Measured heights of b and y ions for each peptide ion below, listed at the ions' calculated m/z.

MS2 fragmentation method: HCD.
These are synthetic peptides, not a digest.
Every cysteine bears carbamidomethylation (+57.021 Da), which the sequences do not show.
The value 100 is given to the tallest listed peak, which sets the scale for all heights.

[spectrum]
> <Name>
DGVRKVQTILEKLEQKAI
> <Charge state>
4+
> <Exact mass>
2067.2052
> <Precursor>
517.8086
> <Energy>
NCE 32
132.102 [90] <y1> | 203.139 [50] <y2> | 328.198 [30] <b6 2+> | 331.234 [30] <y3> | 351.213 [30] <y6 2+> | 392.227 [10] <b7 2+>
415.261 [20] <y7 2+> | 442.751 [20] <b8 2+> | 459.293 [40] <y4> | 479.782 [10] <y8 2+> | 494.300 [50] <b13 3+> | 499.293 [70] <b9 2+>
536.324 [50] <y9 2+> | 537.314 [30] <b14 3+> | 555.835 [30] <b10 2+> | 556.320 [40] <b5> | 588.335 [60] <y5> | 592.866 [30] <y10 2+>
620.356 [50] <b11 2+> | 622.698 [80] <b16 3+> | 643.390 [40] <y11 2+> | 646.377 [100] <b17 3+> | 655.389 [10] <b6> | 684.404 [40] <b12 2+>
701.419 [30] <y6> | 783.447 [10] <b7> | 805.467 [10] <b14 2+> | 869.497 [30] <b15 2+>

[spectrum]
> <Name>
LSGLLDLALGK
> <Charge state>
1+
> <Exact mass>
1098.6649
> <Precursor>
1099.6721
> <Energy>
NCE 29
201.123 [2] <b2> | 204.134 [5] <y2> | 258.145 [6] <b3> | 317.218 [13] <y3> | 371.229 [13] <b4> | 388.255 [44] <y4>
484.313 [14] <b5> | 501.340 [55] <y5> | 599.340 [47] <b6> | 616.366 [31] <y6> | 712.424 [25] <b7> | 729.451 [14] <y7>
783.461 [100] <b8> | 896.545 [30] <b9> | 899.556 [24] <y9> | 953.567 [10] <b10> | 986.588 [10] <y10>

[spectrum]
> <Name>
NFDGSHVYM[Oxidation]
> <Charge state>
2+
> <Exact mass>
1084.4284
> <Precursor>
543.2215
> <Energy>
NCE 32
166.053 [97] <y1> | 262.119 [36] <b2> | 329.117 [54] <y2> | 377.146 [8] <b3> | 428.185 [10] <y3> | 486.200 [4] <y8 2+>
565.244 [17] <y4> | 652.276 [9] <y5> | 658.258 [13] <b6> | 709.297 [61] <y6> | 757.326 [12] <b7> | 824.324 [100] <y7>
920.390 [5] <b8> | 971.393 [9] <y8>

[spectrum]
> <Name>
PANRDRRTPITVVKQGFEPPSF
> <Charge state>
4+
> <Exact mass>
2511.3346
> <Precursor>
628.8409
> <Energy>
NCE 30
166.086 [42] <y1> | 253.118 [3] <y2> | 350.171 [13] <y3> | 447.224 [34] <y4> | 459.928 [4] <b12 3+> | 484.263 [1] <b8 2+>
492.951 [4] <b13 3+> | 535.650 [3] <b14 3+> | 554.268 [9] <b5> | 578.336 [2] <b15 3+> | 589.331 [1] <b10 2+> | 597.343 [3] <b16 3+>
646.366 [9] <b17 3+> | 689.389 [100] <b12 2+> | 721.731 [26] <b19 3+> | 738.923 [5] <b13 2+> | 773.419 [2] <y14 2+> | 783.092 [36] <b21 3+>
823.943 [2] <y15 2+> | 1033.566 [3] <b18 2+>

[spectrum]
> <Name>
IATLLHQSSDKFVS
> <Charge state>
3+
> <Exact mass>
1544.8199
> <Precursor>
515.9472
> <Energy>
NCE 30
106.050 [12] <y1> | 185.128 [100] <b2> | 205.118 [21] <y2> | 286.176 [17] <b3> | 352.187 [6] <y3> | 399.260 [7] <b4>
449.219 [1] <y8 2+> | 476.267 [2] <b9 2+> | 480.282 [8] <y4> | 512.344 [1] <b5> | 517.749 [41] <y9 2+> | 574.291 [31] <y10 2+>
595.309 [3] <y5> | 630.833 [14] <y11 2+> | 671.362 [2] <b12 2+> | 681.357 [87] <y12 2+> | 716.875 [76] <y13 2+> | 769.373 [14] <y7>
897.431 [10] <y8> | 1034.490 [13] <y9> | 1147.574 [4] <y10>

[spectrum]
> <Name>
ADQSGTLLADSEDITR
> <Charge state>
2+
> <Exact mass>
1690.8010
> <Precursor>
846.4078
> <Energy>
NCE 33
175.119 [9] <y1> | 187.071 [12] <b2> | 276.167 [9] <y2> | 315.130 [12] <b3> | 389.251 [19] <y3> | 402.162 [7] <b4>
459.183 [3] <b5> | 504.278 [10] <y4> | 560.231 [5] <b6> | 633.320 [5] <y5> | 673.315 [5] <b7> | 720.352 [46] <y6>
786.399 [3] <b8> | 835.379 [43] <y7> | 857.436 [2] <b9> | 906.416 [100] <y8> | 1019.500 [85] <y9> | 1132.584 [44] <y10>
1233.632 [20] <y11> | 1290.654 [30] <y12> | 1377.686 [30] <y13>